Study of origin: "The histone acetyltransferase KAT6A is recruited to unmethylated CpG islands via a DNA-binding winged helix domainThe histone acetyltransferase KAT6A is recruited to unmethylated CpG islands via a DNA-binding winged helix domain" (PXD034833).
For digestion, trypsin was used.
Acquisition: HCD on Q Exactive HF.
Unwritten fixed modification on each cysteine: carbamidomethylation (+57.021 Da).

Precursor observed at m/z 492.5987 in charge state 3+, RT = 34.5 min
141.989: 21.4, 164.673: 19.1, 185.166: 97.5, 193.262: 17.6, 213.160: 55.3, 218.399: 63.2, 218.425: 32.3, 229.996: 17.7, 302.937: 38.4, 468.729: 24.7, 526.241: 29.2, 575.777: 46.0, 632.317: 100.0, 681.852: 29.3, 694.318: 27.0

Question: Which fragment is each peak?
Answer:
mz,ion
185.166,a2
213.160,b2
468.729,y7^2
526.241,y8^2
575.777,y9^2
632.317,y10^2
681.852,y11^2
694.318,y5

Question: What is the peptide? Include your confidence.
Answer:
1. IVLVDNKCKCAR [secure]

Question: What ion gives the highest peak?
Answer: m/z 632.317 is due to y10^2, that is, the last 10 residues (LVDNKCKCAR), charge 2+.

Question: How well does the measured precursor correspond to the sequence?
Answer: -0.4 ppm, based on a calculated m/z of 492.5989.